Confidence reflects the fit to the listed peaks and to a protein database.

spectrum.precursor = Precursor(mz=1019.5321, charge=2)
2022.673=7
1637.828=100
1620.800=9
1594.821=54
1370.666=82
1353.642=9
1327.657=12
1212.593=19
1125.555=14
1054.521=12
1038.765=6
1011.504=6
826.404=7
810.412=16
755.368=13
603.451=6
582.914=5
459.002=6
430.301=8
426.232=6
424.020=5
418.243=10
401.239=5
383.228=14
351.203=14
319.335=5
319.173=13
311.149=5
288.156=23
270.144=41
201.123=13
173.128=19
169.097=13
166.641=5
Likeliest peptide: SISLPAVGTSAGK[+43.0058]ASSYVSGR
Posterior probability: 0.85
Next best: none
Modified residues: carbamylation on K13
Elemental formula: C86H144N26O31
Measured neutral mass: 2037.050 Da
Stretches of unproven order: S1-I2, P5-V7, G8-T9, G12-K13, S15-Y17, S19-R21
Annotated peaks:
ion	m/z
int(PA)	169.097
a2	173.128
b2	201.123
b3-H2O	270.144
b3	288.156
y3	319.173
b4-H2O	383.228
b4	401.239
y4	418.243
int(PAVGT)	426.232
y7	755.368
y17-H2O²⁺	810.412
y8	826.404
y10	1054.521
y11	1125.555
y12	1212.593
y14-NH3	1353.642
y14	1370.666
b17	1620.800
y17	1637.828

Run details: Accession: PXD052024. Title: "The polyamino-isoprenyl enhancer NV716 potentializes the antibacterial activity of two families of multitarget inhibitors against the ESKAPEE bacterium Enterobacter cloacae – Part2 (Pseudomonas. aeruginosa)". The origin of the sample is Pseudomonas aeruginosa BWHPSA046. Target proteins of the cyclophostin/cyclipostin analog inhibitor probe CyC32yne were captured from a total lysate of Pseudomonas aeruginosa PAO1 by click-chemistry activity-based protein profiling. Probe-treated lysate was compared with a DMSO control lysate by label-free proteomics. Sample conditions: strain: PAO1; material: total cell lysate; extract: streptavidin enrichment of desthiobiotin-clicked proteins. Digested with trypsin. Spectrometer: Q Exactive Plus. These are deconvoluted peaks, so an ion of higher charge, the precursor included, can appear at its 1+ m/z.